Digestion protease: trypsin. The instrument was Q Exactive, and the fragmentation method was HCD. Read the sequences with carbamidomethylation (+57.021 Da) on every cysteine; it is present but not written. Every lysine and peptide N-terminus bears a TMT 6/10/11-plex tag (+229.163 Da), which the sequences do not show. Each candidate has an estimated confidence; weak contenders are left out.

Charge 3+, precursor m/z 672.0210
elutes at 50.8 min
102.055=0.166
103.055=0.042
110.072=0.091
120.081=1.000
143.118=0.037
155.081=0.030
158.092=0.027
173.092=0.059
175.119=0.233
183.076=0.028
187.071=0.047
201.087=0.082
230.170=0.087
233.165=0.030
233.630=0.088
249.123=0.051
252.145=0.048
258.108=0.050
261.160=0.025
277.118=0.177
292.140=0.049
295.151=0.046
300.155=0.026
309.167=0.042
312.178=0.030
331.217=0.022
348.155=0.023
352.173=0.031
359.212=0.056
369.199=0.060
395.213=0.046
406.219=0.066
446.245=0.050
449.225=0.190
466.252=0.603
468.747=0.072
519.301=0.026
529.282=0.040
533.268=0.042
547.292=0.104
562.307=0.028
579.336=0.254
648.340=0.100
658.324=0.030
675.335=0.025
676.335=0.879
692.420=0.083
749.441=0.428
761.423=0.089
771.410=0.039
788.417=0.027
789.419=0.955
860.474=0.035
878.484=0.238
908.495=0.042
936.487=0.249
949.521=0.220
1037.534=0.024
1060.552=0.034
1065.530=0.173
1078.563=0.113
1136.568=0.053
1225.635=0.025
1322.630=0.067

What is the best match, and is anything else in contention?
ESTELFEAEGILPGHR
Confidence: 99%

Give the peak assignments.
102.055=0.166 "imm(E)"
103.055=0.042 "?"
110.072=0.091 "imm(H)"
120.081=1.000 "imm(F)"
143.118=0.037 "?"
155.081=0.030 "int. PG"
158.092=0.027 "y1-NH3"
173.092=0.059 "int. EA-CO"
175.119=0.233 "y1"
183.076=0.028 "int. EA-H2O"
187.071=0.047 "int. EG"
201.087=0.082 "int. EA"
230.170=0.087 "tag ion"
233.165=0.030 "int. LF-CO"
233.630=0.088 "y4++"
249.123=0.051 "int. FE-CO"
252.145=0.048 "?"
258.108=0.050 "int. AEG"
261.160=0.025 "int. LF"
277.118=0.177 "int. FE"
292.140=0.049 "int. PGH"
295.151=0.046 "y2-NH3"
300.155=0.026 "int. EGI"
309.167=0.042 "?"
312.178=0.030 "y2"
331.217=0.022 "a1"
348.155=0.023 "int. FEA"
352.173=0.031 "y3-NH3"
359.212=0.056 "b1"
369.199=0.060 "y3"
395.213=0.046 "?"
406.219=0.066 "?"
446.245=0.050 "b2"
449.225=0.190 "y4-NH3"
466.252=0.603 "y4"
468.747=0.072 "?"
519.301=0.026 "a3"
529.282=0.040 "b3-H2O"
533.268=0.042 "?"
547.292=0.104 "b3"
562.307=0.028 "y5-NH3"
579.336=0.254 "y5"
648.340=0.100 "a4"
658.324=0.030 "b4-H2O"
675.335=0.025 "?"
676.335=0.879 "b4"
692.420=0.083 "y6"
749.441=0.428 "y7"
761.423=0.089 "a5"
771.410=0.039 "b5-H2O"
788.417=0.027 "?"
789.419=0.955 "b5"
860.474=0.035 "y8-H2O"
878.484=0.238 "y8"
908.495=0.042 "a6"
936.487=0.249 "b6"
949.521=0.220 "y9"
1037.534=0.024 "a7"
1060.552=0.034 "y10-H2O"
1065.530=0.173 "b7"
1078.563=0.113 "y10"
1136.568=0.053 "b8"
1225.635=0.025 "y11"
1322.630=0.067 "b10"

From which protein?
NADH:ubiquinone oxidoreductase subunit V3 (Ndufv3, G3V644), residues 269 to 284.

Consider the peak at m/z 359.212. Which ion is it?
That's b1 at m/z 359.212, in other words the first residue (E), charge 1+.

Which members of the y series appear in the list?
y1, y2, y3, y4, y5, y6, y7, y8, y9, y10 and y11.